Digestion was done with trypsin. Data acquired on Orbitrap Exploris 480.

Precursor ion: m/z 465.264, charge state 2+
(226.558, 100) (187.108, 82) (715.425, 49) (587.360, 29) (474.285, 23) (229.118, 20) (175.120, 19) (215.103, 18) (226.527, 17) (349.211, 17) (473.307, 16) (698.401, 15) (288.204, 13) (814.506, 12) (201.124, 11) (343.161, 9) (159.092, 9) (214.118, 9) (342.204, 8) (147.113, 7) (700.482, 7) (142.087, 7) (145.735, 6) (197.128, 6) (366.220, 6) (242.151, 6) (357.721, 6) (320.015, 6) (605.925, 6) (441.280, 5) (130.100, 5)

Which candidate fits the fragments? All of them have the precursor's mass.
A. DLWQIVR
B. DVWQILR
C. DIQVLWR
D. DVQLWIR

The answer is D. Matched b and y ion counts: 3 for A, 5 for B, 4 for C and 8 for D.

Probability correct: 0.99
Ions assigned: 159.092 [W immonium] | 175.120 [y1] | 187.108 [a2] | 215.103 [b2] | 242.151 [int. QL] | 288.204 [y2] | 343.161 [b3] | 474.285 [y3] | 587.360 [y4] | 698.401 [y5-NH3] | 715.425 [y5] | 814.506 [y6]